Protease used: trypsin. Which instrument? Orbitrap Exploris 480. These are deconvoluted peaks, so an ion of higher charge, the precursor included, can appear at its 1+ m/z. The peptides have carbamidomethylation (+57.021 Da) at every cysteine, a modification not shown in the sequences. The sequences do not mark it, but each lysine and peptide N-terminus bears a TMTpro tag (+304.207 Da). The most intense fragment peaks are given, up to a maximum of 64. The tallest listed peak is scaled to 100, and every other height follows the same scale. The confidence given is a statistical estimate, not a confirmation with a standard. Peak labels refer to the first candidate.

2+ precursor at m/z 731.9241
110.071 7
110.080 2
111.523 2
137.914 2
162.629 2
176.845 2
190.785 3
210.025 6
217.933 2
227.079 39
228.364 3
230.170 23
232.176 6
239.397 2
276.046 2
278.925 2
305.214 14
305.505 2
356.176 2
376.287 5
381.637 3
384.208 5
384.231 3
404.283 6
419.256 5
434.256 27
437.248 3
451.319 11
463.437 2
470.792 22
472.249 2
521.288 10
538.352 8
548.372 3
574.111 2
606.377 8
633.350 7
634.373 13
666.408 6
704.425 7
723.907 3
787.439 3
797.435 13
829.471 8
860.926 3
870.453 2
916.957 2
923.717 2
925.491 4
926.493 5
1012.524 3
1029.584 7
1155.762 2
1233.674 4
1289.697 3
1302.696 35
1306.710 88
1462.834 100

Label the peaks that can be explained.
[(305.214, "cleaved tag"), (434.256, "b1"), (451.319, "y1"), (521.288, "b2"), (538.352, "y2"), (606.377, "a3"), (634.373, "b3"), (666.408, "y3"), (797.435, "b4"), (829.471, "y4"), (925.491, "b5"), (1012.524, "b6"), (1029.584, "y6"), (1462.834, "parent")]

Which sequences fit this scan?
ESLYQSK
Confidence in the match: secure

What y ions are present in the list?
y1, y2, y3, y4 and y6.